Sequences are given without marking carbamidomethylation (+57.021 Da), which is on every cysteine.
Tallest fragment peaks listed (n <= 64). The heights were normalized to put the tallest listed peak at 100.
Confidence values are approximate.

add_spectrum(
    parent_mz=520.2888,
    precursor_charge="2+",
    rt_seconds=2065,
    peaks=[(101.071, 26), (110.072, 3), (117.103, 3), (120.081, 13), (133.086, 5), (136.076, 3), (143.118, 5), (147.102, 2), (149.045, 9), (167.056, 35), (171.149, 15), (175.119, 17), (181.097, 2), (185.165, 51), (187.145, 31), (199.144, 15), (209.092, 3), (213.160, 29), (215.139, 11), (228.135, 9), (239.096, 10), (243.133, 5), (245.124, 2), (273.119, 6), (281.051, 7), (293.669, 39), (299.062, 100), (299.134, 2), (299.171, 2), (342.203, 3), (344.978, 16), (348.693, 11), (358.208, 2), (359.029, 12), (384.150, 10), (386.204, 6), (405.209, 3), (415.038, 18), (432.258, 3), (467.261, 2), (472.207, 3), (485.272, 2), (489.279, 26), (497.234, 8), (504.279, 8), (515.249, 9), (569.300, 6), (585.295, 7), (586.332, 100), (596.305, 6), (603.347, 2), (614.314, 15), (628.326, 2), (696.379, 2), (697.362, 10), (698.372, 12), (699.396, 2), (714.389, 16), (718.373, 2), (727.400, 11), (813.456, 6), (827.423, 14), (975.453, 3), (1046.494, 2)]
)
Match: VLELLCHR, very strong, 98%
Calculated mass: 1038.5644 Da
Cleavages seen: 5 of 7
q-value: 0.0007
From protein: Trafficking protein particle complex subunit (Os01g0708600, Q5N9C8)
Species: Oryza sativa
Precursor neutral mass: 1038.563 Da
Peak labels: immonium H = 110.072, y1 = 175.119, a2 = 185.165, b2 = 213.160, b3 = 342.203, y6-H2O 2+ = 405.209, y3 = 472.207, y4 = 585.295, y5 = 698.372, y6 = 827.423

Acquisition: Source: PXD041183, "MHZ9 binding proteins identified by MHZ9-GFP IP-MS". Sampled organism(s): Oryza sativa. Sample details: material: etiolated seedlings; treatment: ethylene; dose: 10 μL/L; time: 8 h ethylene, 2-day-old seedlings; extract: GFP-Trap immunoprecipitation. enzyme=trypsin. For these measurements the instrument was Q Exactive.